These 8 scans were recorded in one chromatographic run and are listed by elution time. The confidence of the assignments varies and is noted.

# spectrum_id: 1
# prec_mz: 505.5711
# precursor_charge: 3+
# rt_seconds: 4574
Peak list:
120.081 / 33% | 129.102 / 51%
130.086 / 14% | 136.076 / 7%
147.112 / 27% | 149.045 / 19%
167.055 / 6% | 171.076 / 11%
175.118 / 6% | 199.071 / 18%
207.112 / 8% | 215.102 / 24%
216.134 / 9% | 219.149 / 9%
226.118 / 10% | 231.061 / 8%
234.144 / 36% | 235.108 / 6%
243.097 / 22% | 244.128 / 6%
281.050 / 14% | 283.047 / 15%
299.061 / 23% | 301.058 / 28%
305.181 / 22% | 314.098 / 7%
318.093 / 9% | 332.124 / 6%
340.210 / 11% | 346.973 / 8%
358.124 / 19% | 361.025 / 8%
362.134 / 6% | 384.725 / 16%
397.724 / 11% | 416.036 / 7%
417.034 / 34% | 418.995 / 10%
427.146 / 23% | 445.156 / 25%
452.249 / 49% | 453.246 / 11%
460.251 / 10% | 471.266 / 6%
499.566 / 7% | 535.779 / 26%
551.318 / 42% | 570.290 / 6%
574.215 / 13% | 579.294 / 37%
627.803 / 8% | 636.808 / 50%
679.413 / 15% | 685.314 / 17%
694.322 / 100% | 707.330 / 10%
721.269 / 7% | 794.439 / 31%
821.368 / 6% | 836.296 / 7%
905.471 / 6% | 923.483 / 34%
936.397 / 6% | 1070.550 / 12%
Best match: [Delta:H(2)C(2)]-TDDSFEDKVFASK (85%)
Intensity explained: 72%
Order taken from the database: none
Identified fragments:
147.112: y1+ +K
234.144: y2+ +S
305.181: y3+ +A
452.249: y4+ +F
551.318: y5+ +V
679.413: y6+ +K
340.210: y6++
794.439: y7+ +D
397.724: y7++
923.483: y8+ +E
1070.550: y9+ +F
535.779: y9++
579.294: y10++ +S
636.808: y11++ +D
694.322: y12++ +D
243.097: b2+ +[Delta:H(2)C(2)]-TD
358.124: b3+ +D
445.156: b4+ +S
721.269: b6+ +FE
836.296: b7+ +D
129.102: y1-H2O+
130.086: y1-NH3+
216.134: y2-H2O+
905.471: y8-H2O+
570.290: y10-H2O++
627.803: y11-H2O++
685.314: y12-H2O++
427.146: b4-H2O+
574.215: b5-H2O+
215.102: a2+
499.566: p-H2O+++
207.112: int. SF-CO
231.061: int. DD
235.108: int. SF
244.128: int. DK
318.093: int. DDS
120.081: imm(F)

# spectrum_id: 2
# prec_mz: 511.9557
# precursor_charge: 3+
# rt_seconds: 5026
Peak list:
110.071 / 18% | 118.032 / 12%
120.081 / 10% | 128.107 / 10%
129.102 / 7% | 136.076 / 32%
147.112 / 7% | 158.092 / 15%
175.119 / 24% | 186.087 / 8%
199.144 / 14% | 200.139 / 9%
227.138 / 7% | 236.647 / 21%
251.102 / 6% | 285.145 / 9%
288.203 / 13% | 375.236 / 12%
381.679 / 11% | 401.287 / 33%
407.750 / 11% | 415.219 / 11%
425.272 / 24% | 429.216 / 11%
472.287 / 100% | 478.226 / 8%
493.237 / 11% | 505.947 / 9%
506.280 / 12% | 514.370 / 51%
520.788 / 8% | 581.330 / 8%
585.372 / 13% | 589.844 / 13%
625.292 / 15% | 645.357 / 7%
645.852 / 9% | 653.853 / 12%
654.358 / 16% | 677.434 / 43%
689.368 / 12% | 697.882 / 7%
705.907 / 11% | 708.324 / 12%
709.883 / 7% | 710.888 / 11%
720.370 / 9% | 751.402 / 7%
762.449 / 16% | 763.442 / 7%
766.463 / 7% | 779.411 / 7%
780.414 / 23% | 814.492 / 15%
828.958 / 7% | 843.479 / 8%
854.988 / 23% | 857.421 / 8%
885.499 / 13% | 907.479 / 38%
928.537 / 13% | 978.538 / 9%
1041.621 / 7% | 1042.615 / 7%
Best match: [Delta:H(2)C(2)]-LSEHLNHYILLR (85%)
Intensity explained: 46%
Order taken from the database: none
Identified fragments:
175.119: y1+ +R
288.203: y2+ +L
401.287: y3+ +L
514.370: y4+ +I
677.434: y5+ +Y
814.492: y6+ +H
407.750: y6++
928.537: y7+ +N
1041.621: y8+ +L
589.844: y9++ +H
654.358: y10++ +E
697.882: y11++ +S
227.138: b2+ +[Delta:H(2)C(2)]-LS
493.237: b4+ +EH
720.370: b6+ +LN
857.421: b7+ +H
429.216: b7++
158.092: y1-NH3+
581.330: y9-NH3++
645.357: y10-H2O++
645.852: y10-NH3++
689.368: y11-NH3++
199.144: a2+
505.947: p-H2O+++
506.280: p-NH3+++
110.071: imm(H)
136.076: imm(Y)
1042.615: y8+ iso1

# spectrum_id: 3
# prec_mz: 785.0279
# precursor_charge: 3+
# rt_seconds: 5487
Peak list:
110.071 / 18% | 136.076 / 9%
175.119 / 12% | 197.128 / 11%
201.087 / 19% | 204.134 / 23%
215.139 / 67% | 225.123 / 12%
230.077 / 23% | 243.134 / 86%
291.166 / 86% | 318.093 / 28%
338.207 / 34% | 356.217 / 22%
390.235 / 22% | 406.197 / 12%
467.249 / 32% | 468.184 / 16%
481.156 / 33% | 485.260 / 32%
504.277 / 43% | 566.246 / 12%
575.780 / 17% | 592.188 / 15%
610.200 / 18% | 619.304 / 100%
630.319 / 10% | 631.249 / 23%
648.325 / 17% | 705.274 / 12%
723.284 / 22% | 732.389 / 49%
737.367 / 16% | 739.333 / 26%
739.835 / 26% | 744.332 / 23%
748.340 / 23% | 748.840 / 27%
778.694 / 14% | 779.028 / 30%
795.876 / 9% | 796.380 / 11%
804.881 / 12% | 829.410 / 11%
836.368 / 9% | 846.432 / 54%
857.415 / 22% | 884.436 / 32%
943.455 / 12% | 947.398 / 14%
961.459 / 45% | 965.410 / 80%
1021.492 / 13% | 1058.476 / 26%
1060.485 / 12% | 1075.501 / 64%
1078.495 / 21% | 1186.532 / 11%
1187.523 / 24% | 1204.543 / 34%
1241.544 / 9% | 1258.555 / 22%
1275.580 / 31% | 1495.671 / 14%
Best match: no peptide assigned

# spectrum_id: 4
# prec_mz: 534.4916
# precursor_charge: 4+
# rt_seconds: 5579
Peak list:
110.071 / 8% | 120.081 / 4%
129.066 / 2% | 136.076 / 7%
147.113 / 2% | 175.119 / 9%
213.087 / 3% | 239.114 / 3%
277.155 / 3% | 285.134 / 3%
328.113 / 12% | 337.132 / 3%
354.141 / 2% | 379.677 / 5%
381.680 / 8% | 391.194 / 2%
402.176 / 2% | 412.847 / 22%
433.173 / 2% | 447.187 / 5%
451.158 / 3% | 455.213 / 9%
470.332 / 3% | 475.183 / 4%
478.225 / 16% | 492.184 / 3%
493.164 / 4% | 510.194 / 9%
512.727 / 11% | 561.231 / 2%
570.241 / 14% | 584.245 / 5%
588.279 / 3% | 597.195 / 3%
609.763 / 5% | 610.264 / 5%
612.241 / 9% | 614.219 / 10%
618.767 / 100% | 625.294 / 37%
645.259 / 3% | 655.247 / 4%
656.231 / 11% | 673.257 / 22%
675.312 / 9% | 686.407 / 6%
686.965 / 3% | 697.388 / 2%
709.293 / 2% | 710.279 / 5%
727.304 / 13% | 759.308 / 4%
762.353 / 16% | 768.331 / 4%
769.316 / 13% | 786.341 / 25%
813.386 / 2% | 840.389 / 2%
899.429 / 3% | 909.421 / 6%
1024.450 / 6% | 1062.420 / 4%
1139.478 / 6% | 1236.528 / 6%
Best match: [Acetyl]-NDTHYLLPDDFHFSTDR (80%)
Identified fragments:
175.119: y1+ +R
391.194: y3+ +TD
478.225: y4+ +S
625.294: y5+ +F
762.353: y6+ +H
381.680: y6++
909.421: y7+ +F
455.213: y7++
1024.450: y8+ +D
512.727: y8++
1139.478: y9+ +D
570.241: y9++
1236.528: y10+ +P
618.767: y10++
412.847: y10+++
675.312: y11++ +L
813.386: y13++ +YL
588.279: y14+++ +H
510.194: b4+
673.257: b5+ +Y
337.132: b5++
786.341: b6+ +L
899.429: b7+ +L
561.231: y9-H2O++
609.763: y10-H2O++
492.184: b4-H2O+
493.164: b4-NH3+
655.247: b5-H2O+
656.231: b5-NH3+
768.331: b6-H2O+
769.316: b6-NH3+
129.066: a1+
645.259: a5+
213.087: int. PD
239.114: int. TH
277.155: int. YL
285.134: int. FH
328.113: int. PDD
354.141: int. DTH
402.176: int. THY
475.183: int. PDDF
612.241: int. PDDFH
759.308: int. PDDFHF
110.071: imm(H)
120.081: imm(F)
136.076: imm(Y)
610.264: y10-H2O++ iso1

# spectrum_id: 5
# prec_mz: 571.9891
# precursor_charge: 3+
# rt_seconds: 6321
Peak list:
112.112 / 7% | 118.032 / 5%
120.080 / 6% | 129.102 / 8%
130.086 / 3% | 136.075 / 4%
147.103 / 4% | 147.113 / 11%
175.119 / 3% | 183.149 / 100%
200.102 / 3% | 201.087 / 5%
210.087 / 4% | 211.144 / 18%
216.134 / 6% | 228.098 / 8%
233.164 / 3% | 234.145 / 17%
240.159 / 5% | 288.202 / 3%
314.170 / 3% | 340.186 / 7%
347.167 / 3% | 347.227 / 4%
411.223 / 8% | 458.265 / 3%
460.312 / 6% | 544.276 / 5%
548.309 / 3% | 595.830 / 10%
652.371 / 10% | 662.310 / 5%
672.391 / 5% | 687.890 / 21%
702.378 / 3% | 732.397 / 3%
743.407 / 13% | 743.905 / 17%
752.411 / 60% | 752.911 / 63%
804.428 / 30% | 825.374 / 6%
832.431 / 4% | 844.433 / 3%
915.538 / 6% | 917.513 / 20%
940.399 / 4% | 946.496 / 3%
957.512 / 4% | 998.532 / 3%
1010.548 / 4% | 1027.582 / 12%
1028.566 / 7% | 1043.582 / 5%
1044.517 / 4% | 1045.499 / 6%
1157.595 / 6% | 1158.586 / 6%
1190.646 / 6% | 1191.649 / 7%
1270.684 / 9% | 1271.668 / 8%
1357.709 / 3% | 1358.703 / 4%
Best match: [Delta:H(2)C(2)]-AIEALFQSRPDILSK (75%)
Identified fragments:
147.113: y1+ +K
234.145: y2+ +S
347.227: y3+ +L
460.312: y4+ +I
672.391: y6+ +PD
458.265: y8++ +SR
1043.582: y9+ +Q
1190.646: y10+ +F
595.830: y10++
652.371: y11++ +L
687.890: y12++ +A
752.411: y13++ +E
211.144: b2+ +[Delta:H(2)C(2)]-AI
340.186: b3+ +E
411.223: b4+ +A
129.102: y1-H2O+
130.086: y1-NH3+
216.134: y2-H2O+
743.407: y13-H2O++
732.397: b13-NH3++
183.149: a2+
201.087: int. EA
314.170: int. IEA
120.080: imm(F)
743.905: y13-H2O++ iso1
752.911: y13++ iso1
1191.649: y10+ iso1

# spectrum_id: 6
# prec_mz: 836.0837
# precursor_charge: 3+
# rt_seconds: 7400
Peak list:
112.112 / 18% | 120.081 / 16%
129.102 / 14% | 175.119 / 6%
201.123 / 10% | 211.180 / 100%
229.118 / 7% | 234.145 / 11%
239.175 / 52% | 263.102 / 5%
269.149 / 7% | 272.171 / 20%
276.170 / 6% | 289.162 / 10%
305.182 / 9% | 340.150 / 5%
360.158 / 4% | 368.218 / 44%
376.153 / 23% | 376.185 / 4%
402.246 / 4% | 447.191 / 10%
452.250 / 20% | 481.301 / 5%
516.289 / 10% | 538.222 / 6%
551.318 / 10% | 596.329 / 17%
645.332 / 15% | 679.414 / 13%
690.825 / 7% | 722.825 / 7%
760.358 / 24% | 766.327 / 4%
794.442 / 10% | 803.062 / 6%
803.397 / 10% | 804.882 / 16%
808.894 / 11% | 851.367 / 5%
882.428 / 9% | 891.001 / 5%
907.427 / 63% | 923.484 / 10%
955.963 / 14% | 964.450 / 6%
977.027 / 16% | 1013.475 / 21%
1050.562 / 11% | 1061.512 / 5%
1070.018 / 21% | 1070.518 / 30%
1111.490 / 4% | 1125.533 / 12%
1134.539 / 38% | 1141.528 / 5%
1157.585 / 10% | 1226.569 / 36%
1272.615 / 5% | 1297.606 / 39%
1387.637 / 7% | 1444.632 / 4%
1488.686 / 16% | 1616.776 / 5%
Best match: [Delta:H(2)C(2)]-VLEIDFFKTDDSFEDKVFASK (80%)
Identified fragments:
234.145: y2+ +SK
305.182: y3+ +A
452.250: y4+ +F
551.318: y5+ +V
679.414: y6+ +K
794.442: y7+ +D
923.484: y8+ +E
1157.585: y10+ +SF
1272.615: y11+ +D
1387.637: y12+ +D
1488.686: y13+ +T
1616.776: y14+ +K
808.894: y14++
882.428: y15++ +F
955.963: y16++ +F
1013.475: y17++ +D
1070.018: y18++ +I
1134.539: y19++ +E
239.175: b2+ +[Delta:H(2)C(2)]-VL
368.218: b3+ +E
481.301: b4+ +I
596.329: b5+ +D
129.102: y1-H2O+
1061.512: y18-NH3++
1125.533: y19-H2O++
211.180: a2+
201.123: int. ID-CO
229.118: int. ID
263.102: int. DF
276.170: int. FK
376.185: int. IDF
120.081: imm(F)
1070.518: y18++ iso1

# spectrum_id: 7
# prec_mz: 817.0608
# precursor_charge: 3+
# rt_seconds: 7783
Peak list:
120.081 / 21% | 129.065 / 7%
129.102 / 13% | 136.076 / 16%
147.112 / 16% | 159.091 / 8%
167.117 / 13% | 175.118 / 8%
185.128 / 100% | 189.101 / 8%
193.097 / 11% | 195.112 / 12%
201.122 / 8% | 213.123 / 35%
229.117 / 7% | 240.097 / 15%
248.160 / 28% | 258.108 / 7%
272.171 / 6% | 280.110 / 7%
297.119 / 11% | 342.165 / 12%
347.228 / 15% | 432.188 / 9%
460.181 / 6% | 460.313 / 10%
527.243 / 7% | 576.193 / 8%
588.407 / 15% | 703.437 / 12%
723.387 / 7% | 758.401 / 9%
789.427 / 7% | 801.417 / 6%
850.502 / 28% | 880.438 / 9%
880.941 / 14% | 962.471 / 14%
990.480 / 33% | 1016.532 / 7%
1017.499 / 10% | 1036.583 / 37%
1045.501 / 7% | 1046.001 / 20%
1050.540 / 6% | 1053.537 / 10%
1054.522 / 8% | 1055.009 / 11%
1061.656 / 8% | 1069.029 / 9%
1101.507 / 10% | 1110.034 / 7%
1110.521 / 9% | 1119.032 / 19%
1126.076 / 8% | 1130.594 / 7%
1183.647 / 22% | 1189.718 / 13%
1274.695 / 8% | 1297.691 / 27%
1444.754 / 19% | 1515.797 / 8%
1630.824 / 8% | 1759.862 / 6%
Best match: [Acetyl]-AVEQGYEDAFNFWFDKLVTK (80%)
Identified fragments:
147.112: y1+ +K
248.160: y2+ +T
347.228: y3+ +V
460.313: y4+ +L
588.407: y5+ +K
703.437: y6+ +D
850.502: y7+ +F
1036.583: y8+ +W
1183.647: y9+ +F
1297.691: y10+ +N
1444.754: y11+ +F
1515.797: y12+ +A
758.401: y12++
1630.824: y13+ +D
1759.862: y14+ +E
880.438: y14++
990.480: y16++ +GY
1119.032: y18++ +EQ
213.123: b2+ +[Acetyl]-AV
342.165: b3+ +E
527.243: b5+ +QG
1101.507: b18++
129.102: y1-H2O+
1045.501: y17-H2O++
1046.001: y17-NH3++
1110.034: y18-H2O++
1110.521: y18-NH3++
195.112: b2-H2O+
185.128: a2+
201.122: int. VT
229.117: int. VE
240.097: int. EQ-H2O
258.108: int. EQ
120.081: imm(F)
136.076: imm(Y)
159.091: imm(W)
880.941: y14++ iso1

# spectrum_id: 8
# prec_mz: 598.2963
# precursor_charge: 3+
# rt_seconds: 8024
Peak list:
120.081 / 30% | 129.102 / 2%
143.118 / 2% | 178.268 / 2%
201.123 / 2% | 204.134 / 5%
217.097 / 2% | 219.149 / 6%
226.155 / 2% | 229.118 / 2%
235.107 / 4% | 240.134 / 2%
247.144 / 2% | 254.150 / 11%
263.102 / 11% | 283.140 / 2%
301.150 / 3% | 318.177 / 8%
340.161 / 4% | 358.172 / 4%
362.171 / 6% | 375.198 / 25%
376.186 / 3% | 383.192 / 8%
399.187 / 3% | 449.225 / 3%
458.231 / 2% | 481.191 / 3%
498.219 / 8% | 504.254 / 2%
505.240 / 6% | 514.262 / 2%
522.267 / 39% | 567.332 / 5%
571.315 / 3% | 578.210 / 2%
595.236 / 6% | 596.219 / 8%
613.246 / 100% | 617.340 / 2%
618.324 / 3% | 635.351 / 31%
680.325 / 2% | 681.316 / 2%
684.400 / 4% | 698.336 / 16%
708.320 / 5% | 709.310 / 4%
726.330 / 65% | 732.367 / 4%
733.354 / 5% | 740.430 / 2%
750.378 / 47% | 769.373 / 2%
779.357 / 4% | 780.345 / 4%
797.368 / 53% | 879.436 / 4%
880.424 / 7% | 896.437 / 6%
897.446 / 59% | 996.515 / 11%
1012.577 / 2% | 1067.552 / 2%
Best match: [Delta:H(2)C(2)]-LNEDDLAVFDLFGNGK (90%)
Intensity explained: 93%
Order taken from the database: L1-N2, G15-K16
Identified fragments:
204.134: y2+ +GK
318.177: y3+ +N
375.198: y4+ +G
522.267: y5+ +F
635.351: y6+ +L
750.378: y7+ +D
897.446: y8+ +F
449.225: y8++
996.515: y9+ +V
1067.552: y10+ +A
254.150: b2+ +[Delta:H(2)C(2)]-LN
383.192: b3+ +E
498.219: b4+ +D
613.246: b5+ +D
726.330: b6+ +L
797.368: b7+ +A
896.437: b8+ +V
129.102: y1-H2O+
301.150: y3-NH3+
358.172: y4-NH3+
505.240: y5-NH3+
618.324: y6-NH3+
732.367: y7-H2O+
733.354: y7-NH3+
879.436: y8-H2O+
880.424: y8-NH3+
481.191: b4-NH3+
595.236: b5-H2O+
596.219: b5-NH3+
708.320: b6-H2O+
709.310: b6-NH3+
779.357: b7-H2O+
780.345: b7-NH3+
226.155: a2+
698.336: a6+
769.373: a7+
201.123: int. DL-CO
219.149: int. VF-CO
229.118: int. DL
235.107: int. FD-CO
247.144: int. VF
263.102: int. FD
362.171: int. VFD
376.186: int. FDL
120.081: imm(F)

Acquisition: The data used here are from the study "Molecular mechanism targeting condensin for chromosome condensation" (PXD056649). The biological source of the sample is Saccharomyces cerevisiae. Crosslinking mass spectrometry of recombinant budding yeast proteins to map how the shugoshin Sgo1 binds the condensin subunit Ycg1. Full-length Sgo1 with the condensin holo-complex, and an Sgo1 fragment (350-590) with a Ycg1-Brn1 subcomplex, were crosslinked with BS3 or EDC and the crosslinked bands were digested and analysed. Purified proteins crosslinked with BS3 (or EDC/NHS), resolved by SDS-PAGE, bands reduced, alkylated, digested with GluC plus trypsin or trypsin only; EASY-Spray 50 cm C18 nanoLC, Orbitrap Fusion Lumos, high/high MS and MS2 in Orbitrap. Recorded for this sample: material: recombinant Sgo1 (350-590) with Ycg1 (6-932, delta 499-555)-Brn1 (384-529); treatment: BS3 crosslinking; extract: gel band, trypsin digest. The proteins were cleaved with trypsin. The experiment used Orbitrap Fusion Lumos as its mass spectrometer.